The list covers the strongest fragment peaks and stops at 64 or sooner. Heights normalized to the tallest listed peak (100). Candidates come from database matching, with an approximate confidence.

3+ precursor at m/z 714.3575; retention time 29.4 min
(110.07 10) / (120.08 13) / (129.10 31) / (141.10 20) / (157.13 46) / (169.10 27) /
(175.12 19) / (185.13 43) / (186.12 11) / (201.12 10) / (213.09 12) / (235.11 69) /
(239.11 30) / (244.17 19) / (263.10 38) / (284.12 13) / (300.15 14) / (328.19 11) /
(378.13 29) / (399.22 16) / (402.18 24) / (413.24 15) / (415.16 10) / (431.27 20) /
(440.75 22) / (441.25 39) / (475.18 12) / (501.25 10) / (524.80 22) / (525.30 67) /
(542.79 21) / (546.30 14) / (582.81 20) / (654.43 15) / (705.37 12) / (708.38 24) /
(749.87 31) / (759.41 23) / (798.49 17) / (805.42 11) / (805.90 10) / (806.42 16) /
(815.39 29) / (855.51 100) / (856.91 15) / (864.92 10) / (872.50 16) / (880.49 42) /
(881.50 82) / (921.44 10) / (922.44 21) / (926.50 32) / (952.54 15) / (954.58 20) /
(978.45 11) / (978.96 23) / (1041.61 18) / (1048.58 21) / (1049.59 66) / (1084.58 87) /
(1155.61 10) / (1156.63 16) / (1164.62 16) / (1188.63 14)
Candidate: IALDVMGGDNAPDINVDGAKR 90%
Calculated mass: 2140.0583 Da; Mass error: -3.5 ppm; Explained intensity: 28%; Bonds covered: 12 of 20; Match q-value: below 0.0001; Protein: Phosphate acyltransferase (plsX, B2UMF9); Location: 3-23
Peaks accounted for: 157.13 a2, 175.12 y1, 185.13 b2, 284.12 int(APD), 300.15 int(ALD), 328.19 int(LDV), 399.22 int(ALDV), 413.24 b4, 431.27 y4, 542.79 y10(2+), 546.30 y5, 749.87 y15(2+), 759.41 y7, 815.39 y16(2+), 864.92 y17(2+), 872.50 y8, 922.44 y18(2+), 1084.58 y10, 1155.61 y11
Likely also present: LSADSVGGSPLLGVR [z=2] - 201.12 b2, 654.43 y6, 798.49 y8, 855.51 y9, 954.58 y10, 1041.61 y11, 1156.63 y12

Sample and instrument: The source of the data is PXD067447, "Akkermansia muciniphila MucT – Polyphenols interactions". The sample comes from Akkermansia muciniphila ATCC BAA-835. The sample: strain: MucT (ATCC BAA-835); material: cells; medium: basal medium; treatment: vehicle control; time: 21 h. Digested with trypsin. MS/MS on Orbitrap Exploris 480, fragmentation by HCD.